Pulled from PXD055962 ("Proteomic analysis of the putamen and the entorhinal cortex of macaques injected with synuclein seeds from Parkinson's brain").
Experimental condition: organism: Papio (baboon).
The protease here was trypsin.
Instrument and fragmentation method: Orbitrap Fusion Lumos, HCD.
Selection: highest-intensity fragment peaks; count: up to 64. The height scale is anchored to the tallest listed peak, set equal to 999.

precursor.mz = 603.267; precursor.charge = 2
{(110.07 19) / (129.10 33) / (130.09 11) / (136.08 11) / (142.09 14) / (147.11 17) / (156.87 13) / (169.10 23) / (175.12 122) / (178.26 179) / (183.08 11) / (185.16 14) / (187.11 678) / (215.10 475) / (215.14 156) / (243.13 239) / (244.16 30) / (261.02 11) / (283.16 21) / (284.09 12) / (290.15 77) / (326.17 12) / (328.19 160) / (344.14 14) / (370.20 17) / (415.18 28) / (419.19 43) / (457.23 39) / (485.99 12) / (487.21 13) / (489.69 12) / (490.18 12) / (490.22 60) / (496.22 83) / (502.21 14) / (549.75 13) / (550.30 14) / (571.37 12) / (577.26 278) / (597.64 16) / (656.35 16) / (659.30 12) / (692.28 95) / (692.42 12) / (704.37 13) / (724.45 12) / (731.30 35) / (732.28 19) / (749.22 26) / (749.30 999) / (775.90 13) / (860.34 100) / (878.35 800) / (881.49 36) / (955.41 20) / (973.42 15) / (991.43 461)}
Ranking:
1. DVLEGDSAEDR, probability 99%
Formula: C47H76N14O23
Calculated monoisotopic mass: 1204.5208 Da
Matched intensity: 87%
Observed mass: 1204.519 Da
Cleavage: one end was not made by the enzyme
Order taken from the database: D1-V2
Assigned peaks: y1 175.12; a2 187.11; b2 215.10; internal LE-CO 215.14; internal LE 243.13; y2 290.15; b3 328.19; internal LEGD 415.18; y3 419.19; b4 457.23; y9-H2O 2+ 487.21; y4 490.22; y9 2+ 496.22; y5 577.26; y6 692.28; y7-H2O 731.30; y7-NH3 732.28; y7 749.30; y8-H2O 860.34; y8 878.35; y9-H2O 973.42; y9 991.43